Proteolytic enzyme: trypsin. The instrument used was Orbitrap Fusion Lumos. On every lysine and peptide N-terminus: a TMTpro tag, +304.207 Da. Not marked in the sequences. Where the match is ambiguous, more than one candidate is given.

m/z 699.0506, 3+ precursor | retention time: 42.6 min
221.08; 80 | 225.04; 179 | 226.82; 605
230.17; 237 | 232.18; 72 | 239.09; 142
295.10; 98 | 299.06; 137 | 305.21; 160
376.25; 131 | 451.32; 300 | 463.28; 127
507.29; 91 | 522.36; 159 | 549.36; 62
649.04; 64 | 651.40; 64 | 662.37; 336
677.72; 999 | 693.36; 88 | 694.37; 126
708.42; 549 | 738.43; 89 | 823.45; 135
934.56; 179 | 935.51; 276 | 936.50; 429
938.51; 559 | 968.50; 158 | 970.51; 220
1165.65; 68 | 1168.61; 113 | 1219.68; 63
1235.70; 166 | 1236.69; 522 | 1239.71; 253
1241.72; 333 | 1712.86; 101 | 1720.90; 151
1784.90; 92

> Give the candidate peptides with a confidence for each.
AMGEM[Oxidation]KN[Deamidated]GEAK
Chance of being right: 99%
Could also be: none

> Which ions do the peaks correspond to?
677.72  precursor-CH4SO+++
708.42  y4
451.32  y1
305.21  whole tag
522.36  y2
823.45  y5
376.25  b1
694.37  b7++
507.29  b2
693.36  b4
651.40  y3

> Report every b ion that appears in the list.
b1, b2, b4 and b7.

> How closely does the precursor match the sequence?
Calculated m/z 699.0496 implies an error of +1.4 ppm.

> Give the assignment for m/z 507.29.
m/z 507.29 = b2; the first 2 residues (AM), charge 1+.

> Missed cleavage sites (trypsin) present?
The number of missed sites is 1: after K6.